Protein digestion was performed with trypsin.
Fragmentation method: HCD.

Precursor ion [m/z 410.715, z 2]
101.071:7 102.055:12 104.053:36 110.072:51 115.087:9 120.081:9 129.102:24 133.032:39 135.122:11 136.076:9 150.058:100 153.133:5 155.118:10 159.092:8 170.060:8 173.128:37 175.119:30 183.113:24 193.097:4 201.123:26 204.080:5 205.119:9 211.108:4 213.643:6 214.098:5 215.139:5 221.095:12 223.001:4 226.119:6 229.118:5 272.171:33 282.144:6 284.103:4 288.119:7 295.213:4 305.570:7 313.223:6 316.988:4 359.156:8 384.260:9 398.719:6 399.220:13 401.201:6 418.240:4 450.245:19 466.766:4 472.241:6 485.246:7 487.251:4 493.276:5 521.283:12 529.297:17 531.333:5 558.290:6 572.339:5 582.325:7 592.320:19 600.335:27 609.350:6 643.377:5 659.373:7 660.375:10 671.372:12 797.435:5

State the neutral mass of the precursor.
It comes to 819.415 Da, via (m/z − 1.00728) × 2.

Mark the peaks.
150.058 (y1); 104.053 (imm(M)); 600.335 (b6); 183.113 (b2-NH3); 529.297 (b5); 221.095 (y2); 671.372 (b7); 359.156 (int. TDAA); 288.119 (int. TDA); 582.325 (b6-H2O); 313.223 (b3); 401.201 (int. AITD); 572.339 (a6); 643.377 (a7); 295.213 (b3-H2O)

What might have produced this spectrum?
1. KAITDAAM [95%]

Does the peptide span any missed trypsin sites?
The peptide has 1, after K1.

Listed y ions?
y1 and y2.

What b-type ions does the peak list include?
b3, b5, b6 and b7.